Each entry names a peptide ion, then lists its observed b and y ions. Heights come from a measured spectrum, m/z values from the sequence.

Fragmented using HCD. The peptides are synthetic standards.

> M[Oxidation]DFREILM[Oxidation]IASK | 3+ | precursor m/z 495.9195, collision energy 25
147.113 160 y1
209.637 20 y4++
234.145 280 y2
263.070 150 b2
283.154 100 y5++
283.623 40 b4++
305.182 340 y3
339.696 300 y6++
348.145 290 b5++
396.238 10 y7++
404.687 270 b6++
410.138 30 b3
418.266 509 y4
461.229 140 b7++
534.746 320 b8++
538.810 210 y9++
565.301 999 y5
591.288 30 b9++
612.344 769 y10++
626.807 20 b10++
669.858 749 y11++
678.385 809 y6
695.282 400 b5
791.470 40 y7
808.366 480 b6
920.512 20 y8
921.450 140 b7
1068.485 60 b8

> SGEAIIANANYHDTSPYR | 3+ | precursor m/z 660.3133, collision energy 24
145.061 70 b2
175.119 10 y1
274.103 170 b3
345.140 320 b4
435.235 20 y3
458.225 180 b5
522.267 20 y4
571.309 50 b6
576.757 30 y9++
612.276 50 y10++
623.315 30 y5
642.346 20 b7
669.297 190 y11++
704.816 569 y12++
738.342 30 y6
761.358 999 y13++
817.900 330 y14++
853.418 200 y15++
875.401 40 y7
917.940 20 y16++
1038.464 20 y8
1152.507 20 y9

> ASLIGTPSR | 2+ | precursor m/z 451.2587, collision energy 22
159.076 50 b2
272.160 290 b3
315.682 30 y6++
359.204 90 y3
372.224 130 y7++
385.245 160 b4
415.740 20 y8++
460.251 100 y4
517.273 999 y5
630.357 430 y6
743.441 80 y7

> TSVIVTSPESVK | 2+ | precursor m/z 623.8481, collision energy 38
147.113 125 y1
189.087 468 b2
246.181 78 y2
288.155 484 b3
333.213 390 y3
401.239 140 b4
462.256 47 y4
559.309 999 y5
646.341 437 y6
747.388 734 y7
846.457 702 y8
959.541 343 y9
1058.609 47 y10